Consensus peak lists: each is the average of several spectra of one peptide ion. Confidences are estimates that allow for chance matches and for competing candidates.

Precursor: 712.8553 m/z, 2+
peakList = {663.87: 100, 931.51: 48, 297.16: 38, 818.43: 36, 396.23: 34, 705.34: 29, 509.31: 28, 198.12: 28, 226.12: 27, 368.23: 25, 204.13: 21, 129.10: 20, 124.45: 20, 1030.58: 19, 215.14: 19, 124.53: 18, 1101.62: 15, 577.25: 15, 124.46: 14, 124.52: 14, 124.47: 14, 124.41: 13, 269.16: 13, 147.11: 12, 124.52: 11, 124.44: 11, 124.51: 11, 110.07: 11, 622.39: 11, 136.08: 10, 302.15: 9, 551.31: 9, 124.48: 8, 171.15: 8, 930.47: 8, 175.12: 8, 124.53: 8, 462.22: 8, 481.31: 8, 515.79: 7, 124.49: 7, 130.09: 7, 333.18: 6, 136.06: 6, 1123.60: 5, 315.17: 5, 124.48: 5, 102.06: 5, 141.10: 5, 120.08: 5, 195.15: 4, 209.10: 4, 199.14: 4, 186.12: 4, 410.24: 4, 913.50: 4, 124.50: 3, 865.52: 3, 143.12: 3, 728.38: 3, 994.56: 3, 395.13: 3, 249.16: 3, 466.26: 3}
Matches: {"GS(ph)VAVLIKDEEGK": "99%"}
Formula: C58H102N15O24P
Calculated mass: 1423.6960 Da
Backbone bonds with an ion: 10 of 12
Species: Escherichia coli
Peaks accounted for: 102.06 = imm(E) | 129.10 = y(1)-H2O | 130.09 = y(1)-NH3 | 147.11 = y(1) | 186.12 = y(2)-H2O | 204.13 = y(2) | 226.12 = b(3)-H3PO4 | 297.16 = b(4)-H3PO4 | 315.17 = y(3)-H2O | 333.18 = y(3) | 395.13 = b(4) | 396.23 = b(5)-H3PO4 | 462.22 = y(4) | 466.26 = y(8)^2 | 509.31 = b(6)-H3PO4 | 515.79 = y(9)^2 | 551.31 = y(10)^2 | 577.25 = y(5) | 622.39 = b(7)-H3PO4 | 663.87 = parent-H3PO4^2 | 705.34 = y(6) | 818.43 = y(7) | 865.52 = b(9)-H3PO4 | 913.50 = y(8)-H2O | 931.51 = y(8) | 994.56 = b(10)-H3PO4 | 1030.58 = y(9) | 1101.62 = y(10) | 1123.60 = b(11)-H3PO4

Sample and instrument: Sample source (organism): Escherichia coli. The peptide ions were fragmented by HCD.